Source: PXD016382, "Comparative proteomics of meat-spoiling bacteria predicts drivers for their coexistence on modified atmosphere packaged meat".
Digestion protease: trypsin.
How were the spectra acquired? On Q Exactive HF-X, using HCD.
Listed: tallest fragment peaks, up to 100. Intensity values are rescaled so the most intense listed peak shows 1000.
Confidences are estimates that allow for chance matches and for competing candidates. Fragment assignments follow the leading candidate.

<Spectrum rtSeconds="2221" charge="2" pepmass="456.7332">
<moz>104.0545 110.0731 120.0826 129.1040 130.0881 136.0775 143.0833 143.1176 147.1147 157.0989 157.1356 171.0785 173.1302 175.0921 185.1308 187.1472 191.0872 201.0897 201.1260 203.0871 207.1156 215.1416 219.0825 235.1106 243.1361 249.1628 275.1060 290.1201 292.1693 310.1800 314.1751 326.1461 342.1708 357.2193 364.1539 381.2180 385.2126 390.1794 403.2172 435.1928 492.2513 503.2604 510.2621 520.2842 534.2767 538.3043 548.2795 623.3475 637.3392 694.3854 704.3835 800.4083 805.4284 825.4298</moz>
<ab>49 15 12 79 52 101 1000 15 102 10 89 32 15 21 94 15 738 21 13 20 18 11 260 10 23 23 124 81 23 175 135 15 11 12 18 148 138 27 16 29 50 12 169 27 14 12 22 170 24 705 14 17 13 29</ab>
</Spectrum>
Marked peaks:
147.1147 → y(1)
310.1800 → y(2)
381.2180 → y(3)
510.2621 → y(4)
623.3475 → y(5)
694.3854 → y(6)
825.4298 → y(7)
219.0825 → b(2)
290.1201 → b(3)
129.1040 → y(1)-H2O
130.0881 → y(1)-NH3
292.1693 → y(2)-H2O
492.2513 → y(4)-H2O
191.0872 → a(2)
157.1356 → internal-AI-CO
175.0921 → internal-MA-CO
185.1308 → internal-AI
201.0897 → internal-EA
203.0871 → internal-MA
207.1156 → internal-AY-CO
215.1416 → internal-IE-CO
235.1106 → internal-AY
243.1361 → internal-IE
314.1751 → internal-AIE
364.1539 → internal-EAY
385.2126 → internal-AIEA
104.0545 → Imm-M
136.0775 → Imm-Y
Top candidate: SMAIEAYK
Reliability: 0.99
Elemental formula: C40H65N9O13S
Theoretical neutral mass: 911.4423 Da
Error: +10.5 ppm
Intensity explained: 70%
Bonds covered: 7 of 7
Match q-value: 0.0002
Protein: D-alanine--D-alanine ligase (ddl, A0AB35G139)
Residues whose order the peaks leave open: none